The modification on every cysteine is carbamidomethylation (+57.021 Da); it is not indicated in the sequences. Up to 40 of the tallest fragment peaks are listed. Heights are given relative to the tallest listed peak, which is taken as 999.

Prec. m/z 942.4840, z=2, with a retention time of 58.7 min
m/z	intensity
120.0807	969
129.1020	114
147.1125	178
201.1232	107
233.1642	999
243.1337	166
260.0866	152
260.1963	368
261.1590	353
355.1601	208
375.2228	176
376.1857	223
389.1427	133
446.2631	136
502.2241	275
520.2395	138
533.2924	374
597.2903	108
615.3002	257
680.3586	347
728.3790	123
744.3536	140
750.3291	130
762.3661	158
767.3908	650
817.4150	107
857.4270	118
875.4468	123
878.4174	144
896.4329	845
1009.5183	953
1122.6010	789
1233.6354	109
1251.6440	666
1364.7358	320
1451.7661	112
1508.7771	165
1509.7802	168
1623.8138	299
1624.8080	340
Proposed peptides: {"FLDGSLELLESFSADIK": 0.99}
Molecular formula: C86H134N18O29 | Share of listed intensity explained: 90% | From protein: Corticosteroid-binding globulin (SERPINA6, P08185)
Annotated peaks: imm F at 120.0807, y1-H2O at 129.1020, y1 at 147.1125, int(SL) at 201.1232, a2 at 233.1642, int(LE) at 243.1337, int(DGS) at 260.0866, y2 at 260.1963, b2 at 261.1590, y3 at 375.2228, b3 at 376.1857, y4 at 446.2631, b5-H2O at 502.2241, b5 at 520.2395, y5 at 533.2924, y6 at 680.3586, b7-H2O at 744.3536, b7 at 762.3661, y7 at 767.3908, b8 at 875.4468, y8-H2O at 878.4174, y8 at 896.4329, y9 at 1009.5183, y10 at 1122.6010, y11-H2O at 1233.6354, y11 at 1251.6440, y12 at 1364.7358, y13 at 1451.7661, y14 at 1508.7771, y14 iso1 at 1509.7802, y15 at 1623.8138, y15 iso1 at 1624.8080

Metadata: Taxon: Homo sapiens. Fragmented by HCD.